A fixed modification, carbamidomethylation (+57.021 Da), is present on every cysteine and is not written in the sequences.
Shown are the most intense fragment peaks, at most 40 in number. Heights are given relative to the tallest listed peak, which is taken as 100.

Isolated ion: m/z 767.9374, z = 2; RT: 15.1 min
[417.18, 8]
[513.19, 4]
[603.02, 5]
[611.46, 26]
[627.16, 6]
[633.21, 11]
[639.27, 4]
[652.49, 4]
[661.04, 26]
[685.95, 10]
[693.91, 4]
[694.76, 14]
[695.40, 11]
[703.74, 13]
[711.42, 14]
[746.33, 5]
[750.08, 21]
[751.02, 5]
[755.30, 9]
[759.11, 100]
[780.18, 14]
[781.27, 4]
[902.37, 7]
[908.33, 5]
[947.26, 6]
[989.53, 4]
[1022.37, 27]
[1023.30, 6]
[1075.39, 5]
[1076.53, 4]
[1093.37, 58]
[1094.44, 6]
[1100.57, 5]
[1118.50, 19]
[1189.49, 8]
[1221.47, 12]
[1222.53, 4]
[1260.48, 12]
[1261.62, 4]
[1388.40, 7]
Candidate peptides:
1. LTVKANKFSEAAQK: 99%
Mods: none
Molecular formula: C68H115N19O21
Mass error: +5.7 ppm
Intensity explained: 81%
Observed mass: 1533.860 Da
Explained peaks:
| m/z | ion |
|---|---|
| 417.18 | y4 |
| 513.19 | b5 |
| 611.46 | y11++ |
| 627.16 | b6 |
| 633.21 | y6 |
| 661.04 | y12++ |
| 694.76 | b13++ |
| 711.42 | y13++ |
| 755.30 | b7 |
| 759.11 | p-H2O++ |
| 780.18 | y7 |
| 781.27 | y7 M+1 |
| 902.37 | b8 |
| 908.33 | y8 |
| 989.53 | b9 |
| 1022.37 | y9 |
| 1023.30 | y9 M+1 |
| 1075.39 | y10-H2O |
| 1076.53 | y10-H2O M+1 |
| 1093.37 | y10 |
| 1094.44 | y10 M+1 |
| 1100.57 | b10-H2O |
| 1118.50 | b10 |
| 1189.49 | b11 |
| 1221.47 | y11 |
| 1222.53 | y11 M+1 |
| 1260.48 | b12 |
| 1261.62 | b12 M+1 |

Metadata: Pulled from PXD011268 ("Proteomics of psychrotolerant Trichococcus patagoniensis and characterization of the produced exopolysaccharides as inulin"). Organism(s): Trichococcus patagoniensis. Sample conditions: strain: DSM 18806T; material: cells; treatment: growth at 30 °C; extract: French press lysate, in-gel tryptic digest; fraction: gel slice d. Proteolytic enzyme: trypsin. Setup: LTQ Orbitrap, CID. Fragment m/z values are accurate only to about 0.5.